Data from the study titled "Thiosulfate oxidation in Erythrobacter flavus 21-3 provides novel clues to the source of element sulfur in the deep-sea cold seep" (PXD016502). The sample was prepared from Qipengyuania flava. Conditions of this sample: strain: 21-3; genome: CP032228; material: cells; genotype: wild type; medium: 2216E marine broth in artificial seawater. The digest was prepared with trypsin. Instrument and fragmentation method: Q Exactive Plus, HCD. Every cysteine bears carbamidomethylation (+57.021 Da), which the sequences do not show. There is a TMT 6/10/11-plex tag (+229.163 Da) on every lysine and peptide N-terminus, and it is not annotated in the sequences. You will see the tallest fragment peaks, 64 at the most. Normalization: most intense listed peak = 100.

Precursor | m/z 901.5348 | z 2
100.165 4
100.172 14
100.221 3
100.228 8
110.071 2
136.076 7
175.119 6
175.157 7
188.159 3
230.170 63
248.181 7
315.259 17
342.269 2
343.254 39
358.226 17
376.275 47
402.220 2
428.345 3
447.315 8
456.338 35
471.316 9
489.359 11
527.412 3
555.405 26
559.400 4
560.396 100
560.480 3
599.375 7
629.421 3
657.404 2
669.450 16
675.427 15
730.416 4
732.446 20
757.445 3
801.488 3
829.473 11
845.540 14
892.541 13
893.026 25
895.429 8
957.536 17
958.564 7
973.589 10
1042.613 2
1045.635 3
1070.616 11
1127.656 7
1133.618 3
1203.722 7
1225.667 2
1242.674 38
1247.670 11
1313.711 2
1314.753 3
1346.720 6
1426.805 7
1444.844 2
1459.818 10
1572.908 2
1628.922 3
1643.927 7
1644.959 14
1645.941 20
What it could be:
1) QLQGTSLGLDLAK	highly likely
Monoisotopic mass: 1801.0715 Da
Intensity explained: 50%
Neutral mass: 1801.055 Da
Fragment assignments:
560.396 y3
230.170 intact tag
376.275 y1
1242.674 b10
893.026 parent-NH3++
358.226 b1
675.427 y4
845.540 y6
892.541 parent-H2O++
471.316 b2
447.315 y2
599.375 b3
1203.722 y10
1127.656 b9
1426.805 b12
757.445 b5
1314.753 y11-NH3
1045.635 y8
1444.844 y12
1225.667 b10-NH3
657.404 y4-H2O